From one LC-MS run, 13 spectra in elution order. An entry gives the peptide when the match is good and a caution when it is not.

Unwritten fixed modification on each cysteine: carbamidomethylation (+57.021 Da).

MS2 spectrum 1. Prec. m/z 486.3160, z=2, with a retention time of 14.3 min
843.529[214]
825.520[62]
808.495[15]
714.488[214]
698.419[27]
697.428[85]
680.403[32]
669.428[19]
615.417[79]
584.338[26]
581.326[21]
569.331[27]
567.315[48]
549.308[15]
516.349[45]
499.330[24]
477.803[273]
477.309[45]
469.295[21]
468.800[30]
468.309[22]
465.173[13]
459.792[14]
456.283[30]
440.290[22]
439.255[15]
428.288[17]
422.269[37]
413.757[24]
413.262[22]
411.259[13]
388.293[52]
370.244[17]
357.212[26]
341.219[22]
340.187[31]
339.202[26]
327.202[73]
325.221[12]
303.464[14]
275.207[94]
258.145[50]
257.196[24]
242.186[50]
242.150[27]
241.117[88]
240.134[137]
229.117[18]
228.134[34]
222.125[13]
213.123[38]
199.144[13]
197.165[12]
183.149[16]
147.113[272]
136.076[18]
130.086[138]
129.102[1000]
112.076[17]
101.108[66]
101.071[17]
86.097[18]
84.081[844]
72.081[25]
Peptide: KEVVQLKK
Chance of being right: 99%
Lower-ranked matches: none in contention
Matched intensity: 93%
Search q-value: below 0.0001
Fragment ions: V immonium = 72.08, K-17 immonium = 84.08, L/I immonium = 86.10, Q immonium = 101.07, a(1) = 101.11, y(1)-18 = 129.10, y(1)-17 = 130.09, y(1) = 147.11, int. VV = 199.14, int. VQ = 228.13, int. EV = 229.12, b(2)-18 = 240.13, b(2)-17 = 241.12, int. QL = 242.15, int. LK = 242.19, y(2)-18 = 257.20, b(2) = 258.15, y(2) = 275.21, int. VVQ = 327.20, b(3)-18 = 339.20, b(3)-17 = 340.19, int. VQL = 341.22, b(3) = 357.21, int. QLK = 370.24, y(3) = 388.29, b(7)^2 = 413.26, y(7)-17^2 = 413.76, y(7)^2 = 422.27, a(4) = 428.29, b(4)-17 = 439.26, int. VVQL = 440.29, b(4) = 456.28, prec-18^2 = 477.31, prec-17^2 = 477.80, y(4)-17 = 499.33, y(4) = 516.35, b(5)-17 = 567.32, b(5) = 584.34, y(5) = 615.42, a(6) = 669.43, b(6)-17 = 680.40, b(6) = 697.43, y(6) = 714.49, b(7)-17 = 808.50, b(7) = 825.52, y(7) = 843.53

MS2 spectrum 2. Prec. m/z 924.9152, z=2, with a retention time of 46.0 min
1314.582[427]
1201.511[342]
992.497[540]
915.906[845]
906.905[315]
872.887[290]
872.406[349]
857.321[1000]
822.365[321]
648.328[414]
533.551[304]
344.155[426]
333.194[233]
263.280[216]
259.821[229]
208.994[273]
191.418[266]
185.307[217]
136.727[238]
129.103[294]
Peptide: DSFGKLTKDPADDDHTS
Chance of being right: 90%
Lower-ranked matches: none in contention
Matched intensity: 58%
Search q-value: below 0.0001
Fragment ions: y(3) = 344.16, b(6) = 648.33, y(8) = 857.32, b(16)^2 = 872.41, prec-18^2 = 915.91, b(9) = 992.50, y(11) = 1201.51, y(12) = 1314.58

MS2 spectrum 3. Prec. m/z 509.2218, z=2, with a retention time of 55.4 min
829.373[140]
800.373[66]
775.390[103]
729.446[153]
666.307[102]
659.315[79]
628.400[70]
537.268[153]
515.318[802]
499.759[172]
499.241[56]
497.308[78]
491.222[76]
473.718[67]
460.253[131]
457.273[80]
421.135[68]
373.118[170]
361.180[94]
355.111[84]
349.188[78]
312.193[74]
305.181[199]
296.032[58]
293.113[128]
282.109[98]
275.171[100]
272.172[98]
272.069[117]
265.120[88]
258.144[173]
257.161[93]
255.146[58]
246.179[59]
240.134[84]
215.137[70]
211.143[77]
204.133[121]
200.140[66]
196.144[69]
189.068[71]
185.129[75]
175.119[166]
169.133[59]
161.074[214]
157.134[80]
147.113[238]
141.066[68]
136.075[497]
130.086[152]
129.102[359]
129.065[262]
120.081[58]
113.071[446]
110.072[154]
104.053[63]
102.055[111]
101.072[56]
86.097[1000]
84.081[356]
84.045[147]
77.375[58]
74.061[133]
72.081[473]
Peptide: GMYEFDQK
Chance of being right: 99%
Lower-ranked matches: none in contention
Matched intensity: 31%
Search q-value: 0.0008
Fragment ions: E-18 immonium = 84.05, K-17 immonium = 84.08, Q immonium = 101.07, E immonium = 102.06, M immonium = 104.05, F immonium = 120.08, y(1)-18 = 129.10, y(1)-17 = 130.09, Y immonium = 136.08, y(1) = 147.11, a(2) = 161.07, b(2) = 189.07, y(2)-18 = 257.16, y(2)-17 = 258.14, y(2) = 275.17, y(4) = 537.27, y(5) = 666.31, y(6) = 829.37

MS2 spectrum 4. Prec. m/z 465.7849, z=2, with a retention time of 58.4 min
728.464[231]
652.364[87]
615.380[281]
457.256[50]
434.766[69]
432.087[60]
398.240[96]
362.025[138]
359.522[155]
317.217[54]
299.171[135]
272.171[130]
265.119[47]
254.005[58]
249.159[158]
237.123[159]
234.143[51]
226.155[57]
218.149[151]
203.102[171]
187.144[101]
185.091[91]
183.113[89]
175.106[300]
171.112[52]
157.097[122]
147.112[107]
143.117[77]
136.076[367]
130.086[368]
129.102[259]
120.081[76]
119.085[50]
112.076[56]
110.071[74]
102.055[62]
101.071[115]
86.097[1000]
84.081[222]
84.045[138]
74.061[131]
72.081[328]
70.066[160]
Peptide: TTIGQLVAK
Chance of being right: 99%
Lower-ranked matches: none in contention
Matched intensity: 64%
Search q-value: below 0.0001
Fragment ions: V immonium = 72.08, a(1) = 74.06, Q-17 immonium = 84.05, K-17 immonium = 84.08, L/I immonium = 86.10, Q immonium = 101.07, y(1)-18 = 129.10, y(1)-17 = 130.09, int. IG-28 = 143.12, y(1) = 147.11, int. IG = 171.11, a(2) = 175.11, b(2)-18 = 185.09, b(2) = 203.10, y(2) = 218.15, int. IGQ = 299.17, y(3) = 317.22, int. GQLV = 398.24, y(6) = 615.38, y(7) = 728.46

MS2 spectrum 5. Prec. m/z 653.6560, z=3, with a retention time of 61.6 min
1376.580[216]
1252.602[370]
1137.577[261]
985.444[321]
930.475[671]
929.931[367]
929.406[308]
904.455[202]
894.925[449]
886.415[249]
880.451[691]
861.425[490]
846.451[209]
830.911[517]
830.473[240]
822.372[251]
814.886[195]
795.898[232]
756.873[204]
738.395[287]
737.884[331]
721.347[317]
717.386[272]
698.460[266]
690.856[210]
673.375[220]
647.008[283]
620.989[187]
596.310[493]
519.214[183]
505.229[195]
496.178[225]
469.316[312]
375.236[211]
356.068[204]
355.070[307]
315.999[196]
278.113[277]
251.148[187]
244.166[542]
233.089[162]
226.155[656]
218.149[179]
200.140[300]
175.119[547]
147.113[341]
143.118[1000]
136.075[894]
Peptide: AVYNMKDYINEDEVKK
Chance of being right: 90%
Lower-ranked matches: none in contention
Matched intensity: 30%
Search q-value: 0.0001
Fragment ions: Y immonium = 136.08, a(2) = 143.12, y(1) = 147.11, y(11)^2 = 690.86, b(7) = 822.37, y(7) = 861.43, y(14)-17^2 = 886.42, y(14)^2 = 894.93, b(8) = 985.44, y(9) = 1137.58, y(10) = 1252.60

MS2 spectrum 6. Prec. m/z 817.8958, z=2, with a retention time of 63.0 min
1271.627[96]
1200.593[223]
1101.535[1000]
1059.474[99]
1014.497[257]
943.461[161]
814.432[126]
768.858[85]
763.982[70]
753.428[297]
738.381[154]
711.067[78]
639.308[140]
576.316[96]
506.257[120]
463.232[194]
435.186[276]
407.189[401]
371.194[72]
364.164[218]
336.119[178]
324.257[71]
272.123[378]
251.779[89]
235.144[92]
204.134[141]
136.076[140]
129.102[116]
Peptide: VGDYVSAETHIVCGK
Chance of being right: 99%
Lower-ranked matches: none in contention
Matched intensity: 76%
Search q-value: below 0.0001
Fragment ions: a(2) = 129.10, Y immonium = 136.08, y(2) = 204.13, b(3) = 272.12, int. GDY = 336.12, y(3) = 364.16, a(4) = 407.19, b(4) = 435.19, y(4) = 463.23, y(5) = 576.32, y(7) = 814.43, y(8) = 943.46, y(9) = 1014.50, b(10) = 1059.47, y(10) = 1101.54, y(11) = 1200.59, b(12) = 1271.63

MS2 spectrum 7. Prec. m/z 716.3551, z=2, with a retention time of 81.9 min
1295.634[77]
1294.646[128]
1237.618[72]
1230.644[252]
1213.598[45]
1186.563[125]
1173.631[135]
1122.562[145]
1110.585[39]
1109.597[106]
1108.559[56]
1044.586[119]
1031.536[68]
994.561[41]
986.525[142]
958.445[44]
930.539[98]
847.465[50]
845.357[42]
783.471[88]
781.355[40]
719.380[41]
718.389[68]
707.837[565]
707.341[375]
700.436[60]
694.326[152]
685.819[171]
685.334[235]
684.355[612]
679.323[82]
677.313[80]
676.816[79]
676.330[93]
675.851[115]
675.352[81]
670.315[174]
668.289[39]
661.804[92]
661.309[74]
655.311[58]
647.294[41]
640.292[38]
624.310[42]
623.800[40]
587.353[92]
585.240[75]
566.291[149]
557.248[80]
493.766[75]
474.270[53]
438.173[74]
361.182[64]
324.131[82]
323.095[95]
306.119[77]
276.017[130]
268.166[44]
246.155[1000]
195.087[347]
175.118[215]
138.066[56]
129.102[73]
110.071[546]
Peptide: HGENFM[Oxidation]ILLDAR
Chance of being right: 99%
Lower-ranked matches: none in contention
Matched intensity: 65%
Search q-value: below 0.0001
Fragment ions: H immonium = 110.07, y(1) = 175.12, b(2) = 195.09, y(2) = 246.16, b(3)-18 = 306.12, b(3) = 324.13, y(3) = 361.18, b(4) = 438.17, y(4) = 474.27, a(5) = 557.25, b(5) = 585.24, y(5) = 587.35, prec-64^2 = 684.36, y(6) = 700.44, prec-18^2 = 707.34, prec-17^2 = 707.84, y(7)-64 = 783.47, b(7) = 845.36, y(7) = 847.47, y(8)-64 = 930.54, b(8) = 958.45, y(9)-64 = 1044.59, b(10)-64 = 1122.56, y(10)-64 = 1173.63, b(10) = 1186.56, y(11)-64 = 1230.64, y(10) = 1237.62, y(11) = 1294.65

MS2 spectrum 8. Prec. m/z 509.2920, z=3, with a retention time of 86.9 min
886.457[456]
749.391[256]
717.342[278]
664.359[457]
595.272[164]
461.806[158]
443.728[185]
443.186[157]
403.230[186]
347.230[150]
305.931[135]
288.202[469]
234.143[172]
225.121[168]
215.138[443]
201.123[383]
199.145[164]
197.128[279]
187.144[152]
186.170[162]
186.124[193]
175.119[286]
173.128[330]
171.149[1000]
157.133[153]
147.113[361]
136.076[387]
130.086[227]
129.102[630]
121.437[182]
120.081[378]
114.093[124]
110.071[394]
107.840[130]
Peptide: VVSLLQHVTSDLSK
Chance of being right: 90%
Lower-ranked matches: none in contention
Matched intensity: 46%
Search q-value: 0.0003
Fragment ions: H immonium = 110.07, y(1)-18 = 129.10, y(1)-17 = 130.09, y(1) = 147.11, a(2) = 171.15, b(2) = 199.15, y(2) = 234.14, y(3) = 347.23, y(8)^2 = 443.73, y(12)^2 = 664.36, y(7) = 749.39, y(8) = 886.46

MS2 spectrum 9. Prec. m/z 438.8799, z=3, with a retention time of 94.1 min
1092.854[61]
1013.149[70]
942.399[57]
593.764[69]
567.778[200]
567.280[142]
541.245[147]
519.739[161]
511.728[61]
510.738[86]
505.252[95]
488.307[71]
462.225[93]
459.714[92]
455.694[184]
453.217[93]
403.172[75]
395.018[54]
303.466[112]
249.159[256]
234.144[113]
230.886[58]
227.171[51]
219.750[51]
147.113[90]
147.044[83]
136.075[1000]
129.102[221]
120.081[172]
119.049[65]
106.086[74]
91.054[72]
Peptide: KGEHHYIMDGK
Chance of being right: 60%
Lower-ranked matches: EGAYVIDMTTSK 20%
More than one peptide fits the precursor and some of the fragments.
Fragment ions under the best match: y(1)-18 = 129.10, Y immonium = 136.08, y(1) = 147.11, y(10)^2 = 593.76

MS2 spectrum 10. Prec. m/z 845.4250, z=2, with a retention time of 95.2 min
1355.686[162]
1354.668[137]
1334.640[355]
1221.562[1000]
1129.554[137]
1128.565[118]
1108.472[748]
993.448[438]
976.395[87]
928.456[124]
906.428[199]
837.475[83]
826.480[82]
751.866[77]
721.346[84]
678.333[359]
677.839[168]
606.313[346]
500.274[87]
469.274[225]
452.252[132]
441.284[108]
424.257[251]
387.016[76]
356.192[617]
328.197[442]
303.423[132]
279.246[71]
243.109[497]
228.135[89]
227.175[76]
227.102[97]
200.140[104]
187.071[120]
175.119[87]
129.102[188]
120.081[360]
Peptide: GANLIIDSGGADHFFR
Chance of being right: 99%
Lower-ranked matches: none in contention
Matched intensity: 71%
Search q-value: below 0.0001
Fragment ions: F immonium = 120.08, y(1) = 175.12, int. AD = 187.07, int. NL-28 = 200.14, int. LI = 227.18, int. NL = 228.14, b(3) = 243.11, a(4) = 328.20, b(4) = 356.19, a(5) = 441.28, b(5)-17 = 452.25, b(5) = 469.27, y(4) = 606.31, y(5) = 721.35, y(8) = 906.43, y(9) = 993.45, y(10) = 1108.47, b(13) = 1221.56, y(12) = 1334.64

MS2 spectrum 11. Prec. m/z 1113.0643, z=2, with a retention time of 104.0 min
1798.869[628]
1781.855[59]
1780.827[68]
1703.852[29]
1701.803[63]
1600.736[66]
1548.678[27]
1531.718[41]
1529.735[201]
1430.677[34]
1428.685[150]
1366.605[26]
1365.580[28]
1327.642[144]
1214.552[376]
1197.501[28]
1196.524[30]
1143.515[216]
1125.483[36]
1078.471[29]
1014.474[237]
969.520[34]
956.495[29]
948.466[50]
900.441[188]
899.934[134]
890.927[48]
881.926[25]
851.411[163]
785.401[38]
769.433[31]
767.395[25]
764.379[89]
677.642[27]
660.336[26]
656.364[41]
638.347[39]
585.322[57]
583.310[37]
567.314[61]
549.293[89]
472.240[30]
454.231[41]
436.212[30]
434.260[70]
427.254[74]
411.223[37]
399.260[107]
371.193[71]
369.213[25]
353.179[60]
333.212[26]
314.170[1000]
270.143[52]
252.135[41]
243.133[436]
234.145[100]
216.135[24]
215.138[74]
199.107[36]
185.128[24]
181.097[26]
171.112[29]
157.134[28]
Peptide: LEALPTATTLAEYSSQDTVSK
Chance of being right: 99%
Lower-ranked matches: none in contention
Matched intensity: 83%
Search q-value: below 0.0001
Fragment ions: int. AL-28 = 157.13, int. PT-28 = 171.11, int. PT-18 = 181.10, int. AL = 185.13, int. PT = 199.11, a(2) = 215.14, y(2)-18 = 216.14, y(2) = 234.15, b(2) = 243.13, int. PTA-18 = 252.14, int. PTA = 270.14, b(3) = 314.17, y(3) = 333.21, int. PTAT = 371.19, a(4) = 399.26, int. EALP = 411.22, b(4) = 427.25, y(4) = 434.26, int. PTATT = 472.24, y(5) = 549.29, int. PTATTL = 585.32, y(7) = 764.38, y(8) = 851.41, y(17)-18^2 = 890.93, y(17)^2 = 899.93, y(17)^2+i = 900.44, y(9) = 1014.47, y(10) = 1143.52, y(11) = 1214.55, y(12) = 1327.64, y(13) = 1428.69, y(14) = 1529.74, y(16) = 1701.80, y(17)-17 = 1781.86, y(17) = 1798.87

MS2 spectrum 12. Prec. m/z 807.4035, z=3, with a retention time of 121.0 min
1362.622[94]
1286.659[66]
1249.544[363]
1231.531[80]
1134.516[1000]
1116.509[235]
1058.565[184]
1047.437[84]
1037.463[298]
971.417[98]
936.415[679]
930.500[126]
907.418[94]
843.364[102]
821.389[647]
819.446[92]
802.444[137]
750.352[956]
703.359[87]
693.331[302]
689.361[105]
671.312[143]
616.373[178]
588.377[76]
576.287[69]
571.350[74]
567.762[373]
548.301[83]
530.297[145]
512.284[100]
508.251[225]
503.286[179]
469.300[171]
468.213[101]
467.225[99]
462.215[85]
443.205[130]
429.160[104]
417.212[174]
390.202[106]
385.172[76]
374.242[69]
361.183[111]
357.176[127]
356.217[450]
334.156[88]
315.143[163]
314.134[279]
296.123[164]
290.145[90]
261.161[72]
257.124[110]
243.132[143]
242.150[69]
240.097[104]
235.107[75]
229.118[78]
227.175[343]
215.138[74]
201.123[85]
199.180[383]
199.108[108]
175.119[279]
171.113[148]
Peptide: LLELFWQQIDPTDAGGQFADR
Chance of being right: 99%
Lower-ranked matches: none in contention
Matched intensity: 84%
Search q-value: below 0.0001
Fragment ions: int. PT-28 = 171.11, y(1) = 175.12, int. PT = 199.11, a(2) = 199.18, int. ID-28 = 201.12, int. LE-28 = 215.14, b(2) = 227.18, int. ID = 229.12, int. QI = 242.15, int. LE = 243.13, int. QQ = 257.12, int. LF = 261.16, y(2) = 290.15, int. DPT-18 = 296.12, int. DPT = 314.13, int. WQ = 315.14, int. FW = 334.16, b(3) = 356.22, int. QID = 357.18, y(3) = 361.18, int. PTDA = 385.17, int. ELF = 390.20, int. DPTD = 429.16, int. WQQ = 443.21, int. FWQ = 462.22, b(4) = 469.30, int. LELF = 503.29, y(4) = 508.25, y(11)^2 = 567.76, a(5) = 588.38, b(5) = 616.37, y(6) = 693.33, y(7) = 750.35, b(6) = 802.44, y(8) = 821.39, b(7) = 930.50, y(9) = 936.42, y(10) = 1037.46, b(8) = 1058.57, y(11)-18 = 1116.51, y(11) = 1134.52, y(12)-18 = 1231.53, y(12) = 1249.54, y(13) = 1362.62

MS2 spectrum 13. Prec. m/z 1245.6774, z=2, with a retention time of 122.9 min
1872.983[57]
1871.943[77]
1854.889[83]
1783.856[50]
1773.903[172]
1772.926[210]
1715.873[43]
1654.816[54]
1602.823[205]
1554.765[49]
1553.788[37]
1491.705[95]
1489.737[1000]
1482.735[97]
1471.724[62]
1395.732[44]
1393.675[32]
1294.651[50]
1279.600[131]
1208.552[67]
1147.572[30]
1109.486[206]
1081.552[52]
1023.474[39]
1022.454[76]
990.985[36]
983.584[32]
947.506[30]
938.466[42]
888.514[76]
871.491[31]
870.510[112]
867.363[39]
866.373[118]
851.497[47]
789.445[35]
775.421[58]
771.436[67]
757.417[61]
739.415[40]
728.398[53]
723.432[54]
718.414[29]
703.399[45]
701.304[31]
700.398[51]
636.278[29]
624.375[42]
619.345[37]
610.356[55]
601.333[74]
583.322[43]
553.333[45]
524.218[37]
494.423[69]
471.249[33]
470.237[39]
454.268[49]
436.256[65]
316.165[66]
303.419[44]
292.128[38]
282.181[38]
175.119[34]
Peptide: FSVLTAVGLLPIAVSGVNIDDMMK
Chance of being right: 90%
Lower-ranked matches: none in contention
Matched intensity: 56%
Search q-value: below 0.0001
Fragment ions: int. PIA = 282.18, b(3)-18 = 316.17, y(4) = 524.22, b(6)-18 = 601.33, b(6) = 619.35, b(7)-18 = 700.40, b(7) = 718.41, b(8)-18 = 757.42, b(8) = 775.42, y(7) = 866.37, b(9)-18 = 870.51, b(9) = 888.51, b(10)-18 = 983.58, y(9) = 1022.45, y(10) = 1109.49, y(11) = 1208.55, y(12) = 1279.60, y(14)-18 = 1471.72, y(14) = 1489.74, y(15) = 1602.82, y(16) = 1715.87, y(17) = 1772.93

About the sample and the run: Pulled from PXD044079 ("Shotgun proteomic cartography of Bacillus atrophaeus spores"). Species sampled: Bacillus atrophaeus ATCC 9372. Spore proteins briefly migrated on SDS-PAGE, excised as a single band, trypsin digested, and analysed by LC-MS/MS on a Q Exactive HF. Sample conditions: strain: ATCC 9372; material: spores; extract: SDS-PAGE single band, trypsin digest. The digestion used trypsin. Instrument: Q Exactive HF.